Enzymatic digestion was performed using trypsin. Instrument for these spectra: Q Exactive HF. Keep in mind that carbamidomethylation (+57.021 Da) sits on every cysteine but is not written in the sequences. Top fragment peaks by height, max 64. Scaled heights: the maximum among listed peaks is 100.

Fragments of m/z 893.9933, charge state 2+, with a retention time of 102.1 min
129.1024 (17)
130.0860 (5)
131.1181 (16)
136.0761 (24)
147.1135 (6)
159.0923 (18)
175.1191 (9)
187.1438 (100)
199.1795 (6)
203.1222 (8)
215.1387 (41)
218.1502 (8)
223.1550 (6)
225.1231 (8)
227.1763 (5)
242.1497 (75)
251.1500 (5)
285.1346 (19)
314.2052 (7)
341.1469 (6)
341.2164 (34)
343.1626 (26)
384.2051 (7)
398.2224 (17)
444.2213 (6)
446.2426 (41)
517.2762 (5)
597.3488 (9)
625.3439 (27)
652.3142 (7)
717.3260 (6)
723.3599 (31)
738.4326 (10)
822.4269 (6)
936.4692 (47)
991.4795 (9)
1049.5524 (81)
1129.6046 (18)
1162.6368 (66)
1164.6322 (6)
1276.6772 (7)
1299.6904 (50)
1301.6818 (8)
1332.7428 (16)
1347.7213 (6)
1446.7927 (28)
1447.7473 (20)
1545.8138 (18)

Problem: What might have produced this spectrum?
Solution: IQVFHLLNVAGAYWR - 0.99

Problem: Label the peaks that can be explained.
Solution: Imm-Y at 136.0761 | Imm-W at 159.0923 | y1 at 175.1191 | internal LL-CO at 199.1795 | internal HL-CO at 223.1550 | b2-NH3 at 225.1231 | internal LL at 227.1763 | b2 at 242.1497 | internal HL at 251.1500 | internal FH at 285.1346 | b3 at 341.2164 | internal VFH at 384.2051 | a5 at 597.3488 | b5 at 625.3439 | y5 at 652.3142 | y6 at 723.3599 | b6 at 738.4326 | y7 at 822.4269 | y8 at 936.4692 | y9 at 1049.5524 | y10 at 1162.6368 | y11 at 1299.6904 | y12 at 1446.7927 | y13 at 1545.8138

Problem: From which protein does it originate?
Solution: Threonine--tRNA ligase (thrS, Q8DT12), residues 192 to 206.

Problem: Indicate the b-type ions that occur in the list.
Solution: b2, b3, b5 and b6.

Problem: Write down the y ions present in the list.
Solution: y1, y5, y6, y7, y8, y9, y10, y11, y12 and y13.